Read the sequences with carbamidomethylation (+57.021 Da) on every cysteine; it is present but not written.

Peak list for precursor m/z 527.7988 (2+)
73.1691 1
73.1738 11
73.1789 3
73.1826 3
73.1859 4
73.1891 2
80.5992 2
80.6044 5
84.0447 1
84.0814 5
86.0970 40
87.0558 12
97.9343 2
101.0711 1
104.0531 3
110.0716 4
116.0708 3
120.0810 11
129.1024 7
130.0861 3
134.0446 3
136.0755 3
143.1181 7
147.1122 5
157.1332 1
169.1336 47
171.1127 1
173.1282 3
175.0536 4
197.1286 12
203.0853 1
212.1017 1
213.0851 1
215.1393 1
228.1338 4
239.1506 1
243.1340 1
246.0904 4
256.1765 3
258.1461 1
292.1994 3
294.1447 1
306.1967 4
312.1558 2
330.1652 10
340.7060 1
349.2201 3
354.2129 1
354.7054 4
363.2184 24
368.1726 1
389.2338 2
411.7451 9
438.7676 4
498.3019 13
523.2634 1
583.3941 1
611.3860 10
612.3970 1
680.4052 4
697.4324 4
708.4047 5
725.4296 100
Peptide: VRIEINPVD, probability 98%
Modifications: none
Monoisotopic mass: 1053.5819 Da
Precursor error: +1.1 ppm
Explained intensity: 71%
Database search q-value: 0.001
Observed mass: 1053.583 Da
Order not fixed by the main ion series: V1-R2, I3-E4
Ion assignments: immonium E-18 84.04; immonium L/I 86.10; immonium N 87.06; y1 134.04; internal PV-28 169.13; internal PV 197.13; internal NP 212.10; internal IE-28 215.14; internal IN 228.13; b2-17 239.15; internal IE 243.13; b2 256.18; b5(2+) 306.20; y3-18 312.16; y3 330.17; b6-18(2+) 354.21; b6-17(2+) 354.71; b6(2+) 363.22; b7(2+) 411.75; b4 498.30; a5 583.39; b5 611.39; a6 697.43; b6-17 708.40; b6 725.43

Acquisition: Species sampled: Nematostella vectensis. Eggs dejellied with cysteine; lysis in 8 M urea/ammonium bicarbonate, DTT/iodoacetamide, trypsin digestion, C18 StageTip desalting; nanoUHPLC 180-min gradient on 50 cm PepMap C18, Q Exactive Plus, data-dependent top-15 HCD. The digestion used trypsin. Peptides were fragmented with HCD.